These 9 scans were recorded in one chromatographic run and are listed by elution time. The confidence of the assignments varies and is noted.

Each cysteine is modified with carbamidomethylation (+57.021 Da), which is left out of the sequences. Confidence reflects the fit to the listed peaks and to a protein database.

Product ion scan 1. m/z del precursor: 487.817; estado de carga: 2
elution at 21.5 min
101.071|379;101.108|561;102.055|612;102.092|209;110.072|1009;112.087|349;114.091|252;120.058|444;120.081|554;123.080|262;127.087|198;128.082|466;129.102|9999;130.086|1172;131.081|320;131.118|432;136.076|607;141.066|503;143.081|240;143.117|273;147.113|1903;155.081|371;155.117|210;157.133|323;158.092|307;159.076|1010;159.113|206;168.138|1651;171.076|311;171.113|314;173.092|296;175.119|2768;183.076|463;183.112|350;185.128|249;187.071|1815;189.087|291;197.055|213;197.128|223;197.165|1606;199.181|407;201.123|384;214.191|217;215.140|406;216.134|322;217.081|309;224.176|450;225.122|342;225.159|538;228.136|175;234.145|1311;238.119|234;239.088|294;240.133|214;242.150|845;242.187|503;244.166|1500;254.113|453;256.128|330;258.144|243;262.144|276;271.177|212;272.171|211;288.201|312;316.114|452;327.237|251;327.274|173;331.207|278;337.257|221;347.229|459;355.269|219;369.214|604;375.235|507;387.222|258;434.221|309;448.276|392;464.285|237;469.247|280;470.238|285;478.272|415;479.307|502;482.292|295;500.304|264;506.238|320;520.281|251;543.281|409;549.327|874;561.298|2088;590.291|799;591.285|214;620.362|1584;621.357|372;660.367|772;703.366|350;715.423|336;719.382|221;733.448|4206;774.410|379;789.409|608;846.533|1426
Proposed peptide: KIIATTLSK (firm, 99%)
Neutral mass: 973.619 Da
Peak annotations: 129.102: y1-H2O; 733.448: y7; 147.113: y1; 620.362: y6; 846.533: y8; 234.145: y2; 130.086: y1-NH3; 549.327: y5; 101.108: a1; 225.159: b2-NH3; 242.187: b2; 479.307: precursor-NH3++; 347.229: y3; 224.176: b2-H2O; 448.276: y4; 216.134: y2-H2O; 387.222: int IATT; 337.257: b3-H2O; 355.269: b3; 214.191: a2; 327.274: a3

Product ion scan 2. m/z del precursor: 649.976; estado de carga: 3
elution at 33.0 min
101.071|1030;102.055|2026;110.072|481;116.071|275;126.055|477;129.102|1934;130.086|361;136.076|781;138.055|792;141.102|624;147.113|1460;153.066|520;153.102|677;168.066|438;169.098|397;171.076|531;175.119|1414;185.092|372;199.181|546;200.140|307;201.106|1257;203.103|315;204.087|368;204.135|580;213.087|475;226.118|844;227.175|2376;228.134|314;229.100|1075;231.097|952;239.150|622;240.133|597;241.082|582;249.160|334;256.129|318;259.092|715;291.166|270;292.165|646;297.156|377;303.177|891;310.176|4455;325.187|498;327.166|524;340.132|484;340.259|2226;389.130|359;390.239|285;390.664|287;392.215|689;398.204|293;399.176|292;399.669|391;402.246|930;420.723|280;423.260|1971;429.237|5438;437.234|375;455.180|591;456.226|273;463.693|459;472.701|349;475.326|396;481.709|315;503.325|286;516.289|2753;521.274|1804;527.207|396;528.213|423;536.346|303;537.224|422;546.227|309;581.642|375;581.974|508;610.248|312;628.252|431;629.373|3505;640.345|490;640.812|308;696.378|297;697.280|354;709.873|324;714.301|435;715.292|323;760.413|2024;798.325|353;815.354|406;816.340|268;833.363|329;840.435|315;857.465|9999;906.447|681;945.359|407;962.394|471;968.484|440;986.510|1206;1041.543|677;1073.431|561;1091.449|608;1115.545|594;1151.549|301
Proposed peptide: QKN[Deamidated]GDTSTEEPMLNVQR (firm, 99%)
Neutral mass: 1946.906 Da
Peak annotations: 857.465: y7; 429.237: y7++; 629.373: y5; 516.289: y4; 102.055: imm(E); 760.413: y6; 175.119: y1; 201.106: int PM-CO; 986.510: y8; 229.100: int PM; 101.071: a1; 231.097: int TE; 402.246: y3; 303.177: y2; 259.092: int EE; 239.150: b2-H2O; 1091.449: b10; 240.133: b2-NH3; 1115.545: y9; 241.082: int EE-H2O; 1073.431: b10-H2O; 213.087: int TE-H2O; 714.301: b7-H2O; 628.252: b6-NH3; 537.224: b10-H2O++; 815.354: b8-H2O; 527.207: b5-NH3; 389.130: int N[Deamidated]GDT; 472.701: b9-H2O++; 833.363: b8; 715.292: b7-NH3; 840.435: y7-NH3; 203.103: int TE-CO; 481.709: b9++; 228.134: int LN; 546.227: b10++; 200.140: int LN-CO; 420.723: y7-NH3++; 456.226: int PMLN; 816.340: b8-NH3

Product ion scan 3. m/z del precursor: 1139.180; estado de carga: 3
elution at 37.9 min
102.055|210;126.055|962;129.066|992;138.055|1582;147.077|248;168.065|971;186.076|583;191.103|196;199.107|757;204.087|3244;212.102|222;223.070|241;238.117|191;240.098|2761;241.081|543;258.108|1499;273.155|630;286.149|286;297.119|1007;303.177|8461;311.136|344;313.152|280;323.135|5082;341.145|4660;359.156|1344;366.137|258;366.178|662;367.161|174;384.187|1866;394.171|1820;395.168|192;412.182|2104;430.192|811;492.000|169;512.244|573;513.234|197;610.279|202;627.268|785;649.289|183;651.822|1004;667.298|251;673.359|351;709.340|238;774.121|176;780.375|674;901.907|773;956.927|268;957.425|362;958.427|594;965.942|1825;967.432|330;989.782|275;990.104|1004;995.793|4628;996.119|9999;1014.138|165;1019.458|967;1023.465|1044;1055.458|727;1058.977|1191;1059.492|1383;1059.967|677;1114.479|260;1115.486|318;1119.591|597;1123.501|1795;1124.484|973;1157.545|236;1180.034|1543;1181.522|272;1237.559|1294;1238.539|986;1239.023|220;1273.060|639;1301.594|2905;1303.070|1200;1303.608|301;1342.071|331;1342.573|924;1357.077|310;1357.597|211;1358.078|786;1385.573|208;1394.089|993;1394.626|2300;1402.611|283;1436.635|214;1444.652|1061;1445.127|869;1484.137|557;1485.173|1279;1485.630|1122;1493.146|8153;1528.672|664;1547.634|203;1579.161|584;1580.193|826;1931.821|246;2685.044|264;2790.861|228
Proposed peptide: EQTAPTGQ[Deamidated]GADIEADQGGEAADSQREEAIADQR (tentative, 60%); EQTAPTGQGADIEADQGGEAADSQREEAIADQR picked at isotope +1 (speculative, 35%)
Neutral mass: 3414.518 Da
Peak annotations (first sequence): 303.177: y2; 341.145: b3-H2O; 1301.594: y25++; 240.098: b2-H2O; 1394.626: y27++; 412.182: b4-H2O; 965.942: y18++; 1123.501: y21++; 1180.034: y22++; 258.108: b2; 359.156: b3; 1237.559: y23++; 1485.173: y29-NH3++; 1058.977: y20++; 1485.630: b15; 1023.465: y19++; 651.822: y11++; 129.066: int GA; 1445.127: y28++; 430.192: b4; 901.907: y17++; 199.107: int PT; 780.375: y14++; 1273.060: y24++; 241.081: b2-NH3; 957.425: y18-NH3++; 673.359: y6; 1357.077: y26-H2O++; 286.149: y2-NH3; 956.927: y18-H2O++; 1114.479: y21-H2O++; 667.298: b7-H2O; 709.340: y12++; 1436.635: y28-NH3++; 1357.597: y26-NH3++; 102.055: a1; 610.279: b6-H2O

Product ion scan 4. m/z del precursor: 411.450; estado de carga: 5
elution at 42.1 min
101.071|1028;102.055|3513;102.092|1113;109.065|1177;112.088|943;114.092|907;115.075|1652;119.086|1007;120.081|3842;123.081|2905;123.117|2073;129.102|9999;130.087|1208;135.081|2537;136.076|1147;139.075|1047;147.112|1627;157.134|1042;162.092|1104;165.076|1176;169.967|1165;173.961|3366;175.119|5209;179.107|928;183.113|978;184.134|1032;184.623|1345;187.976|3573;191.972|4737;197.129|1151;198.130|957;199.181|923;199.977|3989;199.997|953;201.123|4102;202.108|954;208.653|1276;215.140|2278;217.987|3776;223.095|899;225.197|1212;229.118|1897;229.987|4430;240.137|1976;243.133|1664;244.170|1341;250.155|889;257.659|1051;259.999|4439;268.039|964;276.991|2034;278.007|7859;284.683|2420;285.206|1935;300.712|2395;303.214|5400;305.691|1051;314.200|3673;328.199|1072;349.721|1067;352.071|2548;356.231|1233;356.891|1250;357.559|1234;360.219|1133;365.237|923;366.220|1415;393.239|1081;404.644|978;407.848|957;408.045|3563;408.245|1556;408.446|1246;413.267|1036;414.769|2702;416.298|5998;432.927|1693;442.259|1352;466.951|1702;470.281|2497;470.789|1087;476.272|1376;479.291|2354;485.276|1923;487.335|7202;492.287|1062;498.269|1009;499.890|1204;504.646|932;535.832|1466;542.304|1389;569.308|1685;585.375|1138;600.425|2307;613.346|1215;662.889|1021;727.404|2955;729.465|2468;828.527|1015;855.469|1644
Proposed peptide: RKQELAEKLEVEIAIKR (firm, 99%)
Neutral mass: 2052.214 Da
Peak annotations: 487.335: y4; 416.298: y3; 303.214: y2; 175.119: y1; 408.045: precursor-NH3^5; 102.055: imm(E); 727.404: b12++; 414.769: y7++; 470.281: y8-H2O++; 729.465: y6; 300.712: y5++; 479.291: y8++; 600.425: y5; 285.206: b2; 485.276: b12+++; 466.951: y12+++; 855.469: b7; 408.245: precursor-NH3^5 13C; 535.832: y9++; 366.220: b9+++; 542.304: b4; 442.259: b11+++; 244.170: y4++; 208.653: y3++; 408.446: precursor-NH3^5 13C2; 357.559: y9+++; 356.231: y6-H2O++; 613.346: b10++; 328.199: b5++; 492.287: b8++; 413.267: b3; 101.071: imm(Q); 662.889: b11++; 828.527: y7; 407.848: precursor-H2O^5; 198.130: b3-H2O++; 112.088: imm(R-NH3); 504.646: y13+++; 365.237: y6++

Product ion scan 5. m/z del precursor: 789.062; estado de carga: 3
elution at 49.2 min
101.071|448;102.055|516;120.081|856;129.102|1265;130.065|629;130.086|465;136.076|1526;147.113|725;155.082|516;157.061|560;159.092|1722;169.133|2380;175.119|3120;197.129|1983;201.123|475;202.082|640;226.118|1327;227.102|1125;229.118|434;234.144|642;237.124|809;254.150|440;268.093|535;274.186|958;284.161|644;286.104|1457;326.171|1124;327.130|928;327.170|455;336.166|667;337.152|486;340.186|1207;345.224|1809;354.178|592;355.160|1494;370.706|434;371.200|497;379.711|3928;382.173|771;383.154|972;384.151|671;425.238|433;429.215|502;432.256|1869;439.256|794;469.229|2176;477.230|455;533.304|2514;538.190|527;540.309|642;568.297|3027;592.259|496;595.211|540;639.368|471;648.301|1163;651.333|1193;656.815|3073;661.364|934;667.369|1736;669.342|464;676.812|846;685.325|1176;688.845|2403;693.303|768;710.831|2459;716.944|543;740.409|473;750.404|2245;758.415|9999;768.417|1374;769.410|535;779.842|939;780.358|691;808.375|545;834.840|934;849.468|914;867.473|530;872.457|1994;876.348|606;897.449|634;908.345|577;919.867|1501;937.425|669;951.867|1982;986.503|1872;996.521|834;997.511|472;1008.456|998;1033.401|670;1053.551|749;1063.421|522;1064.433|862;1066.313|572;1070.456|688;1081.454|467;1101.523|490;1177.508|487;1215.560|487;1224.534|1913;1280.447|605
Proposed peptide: VPEIEVTVEGPNN[Deamidated]NNPQTSAVR (good, 85%); VPEIEVTVEGPN[Deamidated]NNNPQTSAVR (speculative, 10%)
Neutral mass: 2364.164 Da
Peak annotations (first sequence): 758.415: y7; 379.711: y7++; 175.119: y1; 656.815: y12++; 568.297: b5; 533.304: y5; 169.133: a2; 750.404: b7-H2O; 469.229: int PEIE; 872.457: y8; 197.129: b2; 986.503: y9; 432.256: y4; 345.224: y3; 667.369: b6; 768.417: b7; 226.118: int PQ; 340.186: int PEI; 685.325: y13++; 648.301: y12-NH3++; 227.102: int PE; 326.171: b3; 274.186: y2; 661.364: y6; 327.130: int PNN[Deamidated]; 849.468: b8-H2O; 676.812: y13-NH3++; 996.521: b9; 439.256: b4; 1053.551: b10; 384.151: int GPNN[Deamidated]; 867.473: b8; 102.055: imm(E); 155.082: int GP; 371.200: y7-NH3++; 1101.523: y10; 1215.560: y11; 201.123: int VT; 740.409: y7-H2O; 639.368: a6; 669.342: int PEIEVT; 101.071: imm(Q); 229.118: int EV; 370.706: y7-H2O++

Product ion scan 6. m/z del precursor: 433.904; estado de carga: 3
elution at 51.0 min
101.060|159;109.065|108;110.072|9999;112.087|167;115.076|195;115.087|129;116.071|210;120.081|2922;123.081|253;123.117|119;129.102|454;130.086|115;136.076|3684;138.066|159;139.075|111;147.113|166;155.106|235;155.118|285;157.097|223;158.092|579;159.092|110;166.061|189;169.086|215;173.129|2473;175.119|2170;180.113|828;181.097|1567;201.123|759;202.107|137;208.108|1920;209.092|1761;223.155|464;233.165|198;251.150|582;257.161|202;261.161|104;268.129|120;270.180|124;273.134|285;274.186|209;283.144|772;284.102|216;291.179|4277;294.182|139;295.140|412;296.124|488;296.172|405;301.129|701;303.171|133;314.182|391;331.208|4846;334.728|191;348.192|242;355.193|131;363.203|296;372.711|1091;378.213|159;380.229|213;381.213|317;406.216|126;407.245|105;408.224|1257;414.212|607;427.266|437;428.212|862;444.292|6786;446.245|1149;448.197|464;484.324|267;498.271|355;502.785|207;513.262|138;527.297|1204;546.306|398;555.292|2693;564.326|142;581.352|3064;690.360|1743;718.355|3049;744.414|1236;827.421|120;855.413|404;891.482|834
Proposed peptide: [Gln->pyro-Glu]-QPSLFYHLGVR (good, 90%)
Neutral mass: 1298.690 Da
Peak annotations: 110.072: imm(H); 444.292: y4; 331.208: y3; 291.179: y5++; 136.076: imm(Y); 581.352: y5; 120.081: imm(F); 173.129: int SL-CO; 175.119: y1; 209.092: b2; 181.097: a2; 744.414: y6; 446.245: y7++; 372.711: y6++; 891.482: y7; 201.123: int SL; 301.129: int YH; 414.212: int YHL; 251.150: int HL; 158.092: y1-NH3; 296.124: b3; 448.197: int FYH; 223.155: int HL-CO; 129.102: int GV-CO; 427.266: y4-NH3; 546.306: y9++; 314.182: y3-NH3; 273.134: int YH-CO; 348.192: int SLF; 157.097: int GV; 274.186: y2; 502.785: y8++; 257.161: y2-NH3; 233.165: int LF-CO; 112.087: imm(R-NH3); 564.326: y5-NH3; 270.180: int LGV; 268.129: a3; 261.161: int LF

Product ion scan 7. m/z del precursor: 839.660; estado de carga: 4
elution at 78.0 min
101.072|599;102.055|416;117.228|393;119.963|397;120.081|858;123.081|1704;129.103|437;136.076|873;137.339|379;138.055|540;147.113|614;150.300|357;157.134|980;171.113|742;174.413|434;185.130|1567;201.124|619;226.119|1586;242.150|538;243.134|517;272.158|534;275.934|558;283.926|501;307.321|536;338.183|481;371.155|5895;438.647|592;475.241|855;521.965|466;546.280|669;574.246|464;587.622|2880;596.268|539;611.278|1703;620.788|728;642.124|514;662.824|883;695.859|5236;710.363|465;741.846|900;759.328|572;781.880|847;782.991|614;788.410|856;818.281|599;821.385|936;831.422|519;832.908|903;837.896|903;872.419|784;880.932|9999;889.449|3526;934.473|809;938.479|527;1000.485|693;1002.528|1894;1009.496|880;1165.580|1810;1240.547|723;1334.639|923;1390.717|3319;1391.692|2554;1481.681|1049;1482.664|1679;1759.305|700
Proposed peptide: LAQ[Deamidated]DDLHIMDSLELPTGDPQYLTELAHYR (good, 90%)
Neutral mass: 3354.611 Da
Peak annotations: 880.932: y15++; 371.155: int PTGD; 695.859: y11++; 889.449: y7; 1390.717: y11; 587.622: y15+++; 1002.528: y8; 1165.580: y9; 1482.664: b13; 226.119: int PQ; 185.130: b2; 157.134: a2; 837.896: b15-H2O++; 741.846: b13++; 136.076: imm(Y); 788.410: y6; 475.241: y3; 781.880: y13++; 872.419: y7-NH3; 620.788: b11++; 1240.547: b11; 546.280: y4; 201.124: int SL; 101.072: imm(Q); 596.268: int PTGDPQ; 243.134: int LE; 338.183: y2; 102.055: imm(E)

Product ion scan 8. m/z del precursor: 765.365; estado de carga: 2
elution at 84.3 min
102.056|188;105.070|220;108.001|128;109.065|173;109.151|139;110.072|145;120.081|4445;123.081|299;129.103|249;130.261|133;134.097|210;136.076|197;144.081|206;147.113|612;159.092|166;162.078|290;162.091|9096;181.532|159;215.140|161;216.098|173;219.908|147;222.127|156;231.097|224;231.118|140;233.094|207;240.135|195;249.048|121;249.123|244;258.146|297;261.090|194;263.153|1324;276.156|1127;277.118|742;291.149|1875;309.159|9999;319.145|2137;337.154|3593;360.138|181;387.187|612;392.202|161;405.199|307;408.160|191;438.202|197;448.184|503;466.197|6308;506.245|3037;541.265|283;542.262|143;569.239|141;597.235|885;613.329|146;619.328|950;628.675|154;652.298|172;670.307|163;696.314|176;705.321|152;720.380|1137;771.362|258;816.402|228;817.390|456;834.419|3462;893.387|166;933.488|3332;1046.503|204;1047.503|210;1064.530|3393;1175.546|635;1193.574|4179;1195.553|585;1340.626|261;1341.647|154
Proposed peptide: [Acetyl]-FFEMVNTITEEK (firm, 99%)
Neutral mass: 1528.715 Da
Peak annotations: 309.159: a2; 162.091: a1; 466.197: b3; 120.081: imm(F); 1193.574: y10; 337.154: b2; 834.419: y7; 1064.530: y9; 933.488: y8; 506.245: y4; 319.145: b2-H2O; 720.380: y6; 276.156: y2; 619.328: y5; 597.235: b4; 277.118: int FE; 147.113: y1; 387.187: y3-H2O; 448.184: b3-H2O; 817.390: y7-NH3; 405.199: y3; 258.146: y2-H2O; 129.103: y1-H2O; 249.123: int FE-CO; 816.402: y7-H2O; 231.097: int TE; 1047.503: y9-NH3; 233.094: int EM-CO; 438.202: a3; 261.090: int EM; 408.160: int FEM; 102.056: imm(E); 360.138: int TEE; 216.098: int NT; 893.387: b7-H2O; 215.140: int TI; 569.239: a4; 231.118: int MV

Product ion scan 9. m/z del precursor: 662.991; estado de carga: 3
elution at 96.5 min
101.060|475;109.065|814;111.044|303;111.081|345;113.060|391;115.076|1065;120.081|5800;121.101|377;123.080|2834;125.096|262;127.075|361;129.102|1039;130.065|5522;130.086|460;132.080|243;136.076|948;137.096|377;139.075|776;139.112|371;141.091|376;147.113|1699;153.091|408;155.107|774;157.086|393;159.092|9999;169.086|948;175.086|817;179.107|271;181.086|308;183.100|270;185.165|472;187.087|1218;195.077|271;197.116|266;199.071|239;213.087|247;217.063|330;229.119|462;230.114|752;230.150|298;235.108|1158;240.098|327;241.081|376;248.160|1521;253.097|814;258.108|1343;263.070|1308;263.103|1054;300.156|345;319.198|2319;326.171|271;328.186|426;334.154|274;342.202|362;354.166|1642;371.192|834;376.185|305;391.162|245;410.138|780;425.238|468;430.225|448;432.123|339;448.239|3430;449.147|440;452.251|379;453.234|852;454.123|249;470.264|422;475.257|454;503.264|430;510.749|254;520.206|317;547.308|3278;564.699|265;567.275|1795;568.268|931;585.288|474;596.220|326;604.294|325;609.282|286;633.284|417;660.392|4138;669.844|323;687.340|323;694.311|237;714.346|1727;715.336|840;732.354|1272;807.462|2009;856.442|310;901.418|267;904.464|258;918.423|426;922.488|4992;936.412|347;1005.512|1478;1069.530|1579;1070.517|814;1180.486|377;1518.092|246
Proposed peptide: QELVDFWM[Oxidation]DFLVEATK (firm, 99%)
Neutral mass: 1985.951 Da
Peak annotations: 159.092: imm(W); 120.081: imm(F); 922.488: y8; 660.392: y6; 448.239: y4; 547.308: y5; 319.198: y3; 807.462: y7; 567.275: b5-H2O; 714.346: b6-H2O; 147.113: y1; 354.166: b3-NH3; 1069.530: y9; 248.160: y2; 258.108: b2; 263.070: int M[Oxidation]D; 732.354: b6; 235.108: int DF-CO; 263.103: int DF; 129.102: y1-H2O; 568.268: b5-NH3; 453.234: b4-NH3; 715.336: b6-NH3; 371.192: b3; 410.138: int M[Oxidation]DF; 230.114: a2; 585.288: b5; 229.119: int VE; 130.086: y1-NH3; 475.257: int LVDF; 430.225: y4-H2O; 449.147: int WM[Oxidation]D; 328.186: int LVD; 918.423: b7; 470.264: b4; 452.251: b4-H2O; 1180.486: b9; 241.081: b2-NH3; 342.202: int ELV; 300.156: int VEA; 240.098: b2-H2O; 596.220: int DFWM[Oxidation]; 376.185: int DFL; 230.150: y2-H2O; 334.154: int FW; 901.418: b7-NH3

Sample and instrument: Sample from Homo sapiens. Affinity or immunoprecipitation of ASK complexes from cell lysates, tryptic digestion, stable isotope-labelled peptide standards; size exclusion fractionation; LC-MS/MS on Q Exactive Plus with discovery and parallel reaction monitoring acquisition. Recorded for this sample: tag: FLAG. For digestion, trypsin was used. Fragmentation: HCD.